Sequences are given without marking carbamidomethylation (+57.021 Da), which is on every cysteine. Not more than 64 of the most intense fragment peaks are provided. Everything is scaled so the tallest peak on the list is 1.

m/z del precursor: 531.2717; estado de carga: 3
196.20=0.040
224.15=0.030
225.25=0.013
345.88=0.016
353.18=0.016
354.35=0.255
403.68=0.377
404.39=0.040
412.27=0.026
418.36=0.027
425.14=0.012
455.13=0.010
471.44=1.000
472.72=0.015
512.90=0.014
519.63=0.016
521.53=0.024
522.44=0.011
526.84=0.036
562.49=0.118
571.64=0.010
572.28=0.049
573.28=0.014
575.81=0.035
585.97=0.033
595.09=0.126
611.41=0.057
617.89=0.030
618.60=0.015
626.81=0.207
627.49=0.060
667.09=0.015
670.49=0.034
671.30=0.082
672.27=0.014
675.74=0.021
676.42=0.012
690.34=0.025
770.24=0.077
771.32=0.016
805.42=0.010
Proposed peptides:
1) QLEAM(+15.99)VVPRPIS(+79.97)R - 99%
Calculated mass: 1590.7953 Da
Mass error: -1.3 ppm
Explained intensity: 43%
Measured neutral mass: 1590.793 Da
Marked peaks:
224.15,b2-H2O
354.35,y6-H3PO4²⁺ or b3-NH3
403.68,y6²⁺
526.84,y9-H3PO4²⁺
562.49,y10-H3PO4²⁺
572.28,b5-NH3
573.28,b5-NH3 isotope
575.81,y9²⁺
611.41,y10²⁺
626.81,y11-H3PO4²⁺
671.30,b6-NH3
672.27,b6-NH3 isotope
675.74,y11²⁺
690.34,y5-H2O

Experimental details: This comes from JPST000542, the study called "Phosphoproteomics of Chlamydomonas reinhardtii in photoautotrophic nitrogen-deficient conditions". Phosphopeptide-enriched digests of Chlamydomonas cells analysed by LC-MS/MS on an LTQ Orbitrap. Sample details: organism: Chlamydomonas reinhardtii; material: cells; genotype: tar1-1 mutant; medium: photoautotrophic, nitrogen-deficient, air with 5% CO2. The digestion used trypsin. These spectra were measured on LTQ Orbitrap. Fragment masses are of low resolution, good to about 0.5 m/z.